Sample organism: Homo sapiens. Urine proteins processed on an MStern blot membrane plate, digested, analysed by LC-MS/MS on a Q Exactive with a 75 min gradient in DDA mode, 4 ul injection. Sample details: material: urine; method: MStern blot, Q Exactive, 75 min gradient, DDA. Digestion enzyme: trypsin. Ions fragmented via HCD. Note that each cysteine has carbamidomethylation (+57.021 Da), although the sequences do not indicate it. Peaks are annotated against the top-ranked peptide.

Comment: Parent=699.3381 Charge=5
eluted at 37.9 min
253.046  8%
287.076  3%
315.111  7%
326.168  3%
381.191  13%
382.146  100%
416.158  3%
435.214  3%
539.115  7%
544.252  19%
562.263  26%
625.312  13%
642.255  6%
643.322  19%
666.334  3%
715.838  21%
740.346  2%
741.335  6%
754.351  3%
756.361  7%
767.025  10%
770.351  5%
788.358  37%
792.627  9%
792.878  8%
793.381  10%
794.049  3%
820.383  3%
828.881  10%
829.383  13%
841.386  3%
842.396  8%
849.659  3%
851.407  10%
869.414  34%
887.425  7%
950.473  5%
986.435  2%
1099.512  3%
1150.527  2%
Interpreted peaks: 788.358 -> y7, 869.414 -> b8, 562.263 -> y5, 715.838 -> y13 2+, 643.322 -> internal-PGCTKV, 544.252 -> y5-H2O, 829.383 -> y15 2+ isotope, 828.881 -> y15 2+, 767.025 -> y21 3+, 851.407 -> b8-H2O, 842.396 -> y23 3+, 887.425 -> y8, 315.111 -> internal-PGC, 642.255 -> internal-PEPGCT, 770.351 -> y7-H2O, 950.473 -> b9-H2O, 416.158 -> internal-PGCT, 435.214 -> b8 2+, 1099.512 -> y30 3+, 326.168 -> b3
Matches:
1. VPEPGCTKVPEPGCTKVPEPGCTKVPEPGCTK, 0.90
PTMs: only the fixed ones | Theoretical neutral mass: 3491.6557 Da | Bonds covered: 10 of 31 | Organism: Homo sapiens